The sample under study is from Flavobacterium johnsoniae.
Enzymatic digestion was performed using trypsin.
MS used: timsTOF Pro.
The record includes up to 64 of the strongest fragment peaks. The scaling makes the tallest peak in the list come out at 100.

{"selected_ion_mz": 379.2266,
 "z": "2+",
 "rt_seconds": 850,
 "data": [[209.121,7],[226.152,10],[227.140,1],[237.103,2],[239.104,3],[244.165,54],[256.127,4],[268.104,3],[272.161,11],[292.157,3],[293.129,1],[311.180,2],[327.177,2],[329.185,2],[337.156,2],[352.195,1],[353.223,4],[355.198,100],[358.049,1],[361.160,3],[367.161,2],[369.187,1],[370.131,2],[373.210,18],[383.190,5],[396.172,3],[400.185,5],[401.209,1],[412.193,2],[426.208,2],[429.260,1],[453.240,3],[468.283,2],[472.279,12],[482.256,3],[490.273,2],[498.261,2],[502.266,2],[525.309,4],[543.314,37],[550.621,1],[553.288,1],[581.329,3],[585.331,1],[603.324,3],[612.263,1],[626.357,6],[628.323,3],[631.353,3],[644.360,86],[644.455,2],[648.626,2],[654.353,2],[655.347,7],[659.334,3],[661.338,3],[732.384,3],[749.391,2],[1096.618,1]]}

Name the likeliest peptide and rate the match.
ITAVEPK, 0.99

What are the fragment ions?
227.140 is y2-NH3+; 244.165 is y2+; 272.161 is y5++; 355.198 is y3-H2O+; 373.210 is y3+; 472.279 is y4+; 525.309 is y5-H2O+; 543.314 is y5+; 626.357 is y6-H2O+; 644.360 is y6+